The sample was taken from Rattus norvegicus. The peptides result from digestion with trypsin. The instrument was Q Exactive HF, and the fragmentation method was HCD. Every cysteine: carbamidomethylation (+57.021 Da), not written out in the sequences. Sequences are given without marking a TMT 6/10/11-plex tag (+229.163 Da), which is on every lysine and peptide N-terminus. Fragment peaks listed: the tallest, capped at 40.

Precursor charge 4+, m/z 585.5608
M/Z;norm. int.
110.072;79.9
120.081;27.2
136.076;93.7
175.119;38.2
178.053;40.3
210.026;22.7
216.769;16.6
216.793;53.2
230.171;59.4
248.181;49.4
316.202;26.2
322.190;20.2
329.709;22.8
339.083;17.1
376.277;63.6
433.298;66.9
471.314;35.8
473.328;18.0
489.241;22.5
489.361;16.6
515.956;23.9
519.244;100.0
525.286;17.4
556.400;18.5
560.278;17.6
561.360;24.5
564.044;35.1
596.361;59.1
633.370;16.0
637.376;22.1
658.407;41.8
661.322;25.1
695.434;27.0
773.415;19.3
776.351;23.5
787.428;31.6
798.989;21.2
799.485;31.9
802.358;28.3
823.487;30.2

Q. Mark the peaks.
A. 376.277 = y1, 433.298 = y2, 596.361 = y3, 695.434 = y4, 823.487 = y5, 637.376 = y9++, 519.244 = b2, 802.358 = b5, 661.322 = internal PADTYL, 110.072 = imm. H, 136.076 = imm. Y, 230.171 = intact tag

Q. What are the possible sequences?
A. ECPADTYLSIHQVYGK
Match probability: 0.99